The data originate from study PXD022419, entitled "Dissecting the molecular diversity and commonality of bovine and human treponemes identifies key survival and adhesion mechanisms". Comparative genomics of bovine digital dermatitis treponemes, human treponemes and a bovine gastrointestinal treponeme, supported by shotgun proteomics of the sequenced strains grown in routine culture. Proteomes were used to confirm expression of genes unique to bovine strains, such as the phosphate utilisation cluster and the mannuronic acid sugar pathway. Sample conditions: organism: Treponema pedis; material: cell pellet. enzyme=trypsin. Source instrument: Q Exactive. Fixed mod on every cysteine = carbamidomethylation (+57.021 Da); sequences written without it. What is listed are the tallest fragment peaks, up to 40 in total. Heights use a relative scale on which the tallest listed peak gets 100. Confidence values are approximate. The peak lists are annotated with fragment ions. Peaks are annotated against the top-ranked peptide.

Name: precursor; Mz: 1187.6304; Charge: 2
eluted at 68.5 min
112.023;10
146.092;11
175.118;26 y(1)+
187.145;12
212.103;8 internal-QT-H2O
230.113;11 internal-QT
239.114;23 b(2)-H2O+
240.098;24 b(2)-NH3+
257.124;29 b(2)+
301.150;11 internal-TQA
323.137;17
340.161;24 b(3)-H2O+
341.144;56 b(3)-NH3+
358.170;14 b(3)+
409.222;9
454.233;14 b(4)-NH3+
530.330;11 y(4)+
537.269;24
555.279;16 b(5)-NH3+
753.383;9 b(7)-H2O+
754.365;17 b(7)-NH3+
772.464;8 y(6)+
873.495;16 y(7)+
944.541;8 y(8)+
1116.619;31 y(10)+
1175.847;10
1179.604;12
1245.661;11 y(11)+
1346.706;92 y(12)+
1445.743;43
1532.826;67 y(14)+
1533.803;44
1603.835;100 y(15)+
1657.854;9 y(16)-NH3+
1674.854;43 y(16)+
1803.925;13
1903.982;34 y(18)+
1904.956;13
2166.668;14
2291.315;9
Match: QQTLTQAASVTETAATIEQ(+0.98)IIR
Conf.: very likely, 95%
Molecular formula: C100H172N28O38 | Matched intensity: 75% | Bond coverage: 14 of 21 | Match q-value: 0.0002 | Protein: Methyl-accepting chemotaxis protein (TPE_1979, S6A117) | Protein positions: 403-424 | Observed mass: 2373.246 Da